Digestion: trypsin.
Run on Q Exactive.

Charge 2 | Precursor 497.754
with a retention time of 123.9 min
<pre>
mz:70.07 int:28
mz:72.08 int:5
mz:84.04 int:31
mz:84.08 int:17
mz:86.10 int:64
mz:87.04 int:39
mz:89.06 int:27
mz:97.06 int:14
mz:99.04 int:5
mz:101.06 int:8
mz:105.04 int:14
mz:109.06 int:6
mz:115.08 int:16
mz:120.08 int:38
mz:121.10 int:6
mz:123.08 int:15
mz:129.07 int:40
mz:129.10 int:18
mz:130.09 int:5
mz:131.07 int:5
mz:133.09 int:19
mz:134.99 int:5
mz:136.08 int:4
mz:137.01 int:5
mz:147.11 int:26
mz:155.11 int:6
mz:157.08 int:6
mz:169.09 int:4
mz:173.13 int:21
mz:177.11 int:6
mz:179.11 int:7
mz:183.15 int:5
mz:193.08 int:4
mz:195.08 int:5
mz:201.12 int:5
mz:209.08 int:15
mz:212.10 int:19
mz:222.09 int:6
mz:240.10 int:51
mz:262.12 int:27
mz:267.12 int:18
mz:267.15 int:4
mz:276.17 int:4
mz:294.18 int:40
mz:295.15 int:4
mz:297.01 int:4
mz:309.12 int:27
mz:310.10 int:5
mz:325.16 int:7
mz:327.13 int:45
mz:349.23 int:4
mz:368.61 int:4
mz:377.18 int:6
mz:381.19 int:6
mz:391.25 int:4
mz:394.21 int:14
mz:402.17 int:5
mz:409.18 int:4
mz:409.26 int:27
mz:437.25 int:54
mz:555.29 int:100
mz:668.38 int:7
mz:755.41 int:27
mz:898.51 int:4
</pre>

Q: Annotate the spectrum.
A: 147.11 is y(1)+, 294.18 is y(2)+, 555.29 is y(5)+, 668.38 is y(6)+, 755.41 is y(7)+, 240.10 is b(2)+, 327.13 is b(3)+, 129.10 is y(1)-H2O+, 130.09 is y(1)-NH3+, 276.17 is y(2)-H2O+, 222.09 is b(2)-H2O+, 309.12 is b(3)-H2O+, 310.10 is b(3)-NH3+, 84.04 is a(1)+, 212.10 is a(2)+, 173.13 is SL-CO internal, 201.12 is SL internal, 262.12 is GGF internal, 409.18 is GGFF internal, 84.08 is imm K-NH3, 86.10 is imm L/I, 120.08 is imm F

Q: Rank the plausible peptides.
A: {"(pyro)-QQSLGGFFK": "99%"}

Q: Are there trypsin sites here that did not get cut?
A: No missed cleavages.

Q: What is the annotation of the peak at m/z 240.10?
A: Peak at m/z 240.10, assigned b(2)+: the first 2 residues (QQ), charge 1+.

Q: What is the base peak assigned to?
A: That peak, m/z 555.29, is y(5)+: the last 5 residues (GGFFK), charge 1+.